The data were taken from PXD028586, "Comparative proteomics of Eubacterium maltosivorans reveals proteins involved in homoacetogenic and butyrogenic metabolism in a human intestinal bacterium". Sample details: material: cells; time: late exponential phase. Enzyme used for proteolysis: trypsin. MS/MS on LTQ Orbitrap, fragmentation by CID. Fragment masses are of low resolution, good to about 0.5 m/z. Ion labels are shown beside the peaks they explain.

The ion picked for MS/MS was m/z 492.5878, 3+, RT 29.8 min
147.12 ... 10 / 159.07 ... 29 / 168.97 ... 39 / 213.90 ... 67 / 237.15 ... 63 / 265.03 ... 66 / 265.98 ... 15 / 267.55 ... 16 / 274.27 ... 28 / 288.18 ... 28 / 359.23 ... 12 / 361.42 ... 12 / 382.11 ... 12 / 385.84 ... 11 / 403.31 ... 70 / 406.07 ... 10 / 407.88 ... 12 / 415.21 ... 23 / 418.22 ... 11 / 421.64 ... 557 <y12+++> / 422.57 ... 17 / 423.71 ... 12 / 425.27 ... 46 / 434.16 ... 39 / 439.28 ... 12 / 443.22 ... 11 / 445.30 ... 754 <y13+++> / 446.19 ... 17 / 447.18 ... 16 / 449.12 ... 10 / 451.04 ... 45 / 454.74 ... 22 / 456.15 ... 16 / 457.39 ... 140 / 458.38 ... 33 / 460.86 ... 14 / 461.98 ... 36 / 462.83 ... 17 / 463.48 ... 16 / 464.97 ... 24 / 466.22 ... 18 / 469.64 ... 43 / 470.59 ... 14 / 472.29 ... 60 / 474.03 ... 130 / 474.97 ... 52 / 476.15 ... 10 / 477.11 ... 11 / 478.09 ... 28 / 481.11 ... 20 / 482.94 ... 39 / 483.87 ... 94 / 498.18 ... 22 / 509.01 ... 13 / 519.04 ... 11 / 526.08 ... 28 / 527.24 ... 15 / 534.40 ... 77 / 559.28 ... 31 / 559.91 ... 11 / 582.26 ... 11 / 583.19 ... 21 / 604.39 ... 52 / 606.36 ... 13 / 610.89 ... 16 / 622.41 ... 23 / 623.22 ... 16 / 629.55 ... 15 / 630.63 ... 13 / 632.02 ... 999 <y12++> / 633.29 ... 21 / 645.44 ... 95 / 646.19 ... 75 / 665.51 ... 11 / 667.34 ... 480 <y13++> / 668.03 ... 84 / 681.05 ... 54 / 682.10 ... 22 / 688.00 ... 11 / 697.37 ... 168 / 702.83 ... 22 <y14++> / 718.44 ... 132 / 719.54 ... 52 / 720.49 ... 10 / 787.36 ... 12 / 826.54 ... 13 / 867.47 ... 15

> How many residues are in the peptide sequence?
Number of residues: 15.

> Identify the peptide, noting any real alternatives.
AAAPEGFDSIKANGK [very high]